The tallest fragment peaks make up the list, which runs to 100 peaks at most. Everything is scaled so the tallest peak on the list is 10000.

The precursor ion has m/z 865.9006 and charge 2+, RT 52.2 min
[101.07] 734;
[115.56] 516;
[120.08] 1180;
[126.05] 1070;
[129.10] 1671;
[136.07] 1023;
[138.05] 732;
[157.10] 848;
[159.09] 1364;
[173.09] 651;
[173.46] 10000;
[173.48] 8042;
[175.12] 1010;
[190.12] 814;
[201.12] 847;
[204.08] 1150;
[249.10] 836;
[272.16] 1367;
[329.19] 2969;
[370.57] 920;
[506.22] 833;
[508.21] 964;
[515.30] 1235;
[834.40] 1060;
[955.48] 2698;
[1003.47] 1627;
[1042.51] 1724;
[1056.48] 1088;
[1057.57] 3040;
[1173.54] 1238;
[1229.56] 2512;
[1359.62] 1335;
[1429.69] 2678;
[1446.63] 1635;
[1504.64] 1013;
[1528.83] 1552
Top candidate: GVQSGEMSPDEVSVPGR
Reliability: 90%
Calculated monoisotopic mass: 1729.7941 Da; Precursor error: -4.3 ppm; Share of listed intensity explained: 27%; Bonds covered: 9 of 16; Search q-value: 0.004; Protein: Tensin-1 isoform X3 (ROHU_023035, A0A498MRY7); Protein positions: 975-991; Precursor neutral mass: 1729.787 Da; Cleavage: one end was not made by the enzyme
Assigned peaks: 101.07: imm. Q; 129.10: a2+; 157.10: b2+; 175.12: y1+; 329.19: y3+; 515.30: y5+; 955.48: y9+; 1042.51: y10+; 1173.54: y11+; 1359.62: y13+; 1446.63: y14+

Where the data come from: The sample was prepared from Labeo rohita. The sample: material: intestine tissue; treatment: vehicle (PBS injection); time: 48 hours post infection. Peptides were generated by digestion with trypsin. Fragmentation by HCD; spectra measured on Orbitrap Fusion.